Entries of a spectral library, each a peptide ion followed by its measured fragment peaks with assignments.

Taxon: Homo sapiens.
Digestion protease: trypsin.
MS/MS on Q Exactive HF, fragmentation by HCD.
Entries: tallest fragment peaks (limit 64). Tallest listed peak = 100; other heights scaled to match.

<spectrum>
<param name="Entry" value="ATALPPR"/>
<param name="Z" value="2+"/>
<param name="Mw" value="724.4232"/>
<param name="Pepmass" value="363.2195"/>
<mz>120.081 127.123 129.102 130.086 136.076 138.091 140.082 147.113 155.082 155.118 158.092 169.133 173.128 175.119 178.053 183.113 197.129 201.123 209.129 211.108 212.139 213.123 217.137 226.155 230.150 251.047 254.148 255.145 264.181 272.172 280.129 294.181 297.064 298.140 299.189 304.020 310.212 310.679 331.234 332.692 336.802 347.686 365.218 368.229 369.225 385.256 393.213 454.277 472.287 482.272 482.309 485.250 527.355 553.346 571.356 597.331 613.349 638.362 654.392 664.375 682.388</mz>
<I>3.7 6.4 2.1 1.4 1.5 8.7 2.2 2.1 2.0 11.2 2.1 2.7 10.1 11.5 1.8 70.0 2.8 1.6 1.4 10.1 2.3 1.5 1.0 17.2 1.2 3.7 1.3 24.7 1.9 21.9 3.0 1.1 1.1 5.2 3.8 1.0 1.6 2.7 1.6 1.3 1.6 1.7 1.7 1.1 1.2 11.7 1.5 1.9 100.0 1.7 1.5 1.2 3.7 1.1 6.5 1.1 1.1 2.3 1.0 1.4 32.2</I>
<assignment>"" "" "" "" "" "" "" "" "b2-H2O" "" "y1-NH3" "" "" "y1" "" "" "" "" "" "" "" "" "" "" "" "" "" "y2-NH3" "" "y2" "" "" "" "" "" "" "" "" "" "" "" "" "" "" "y3" "" "" "" "" "" "y4" "" "" "y5" "" "" "" "" "y6" "" ""</assignment>
</spectrum>
Reliability: 95%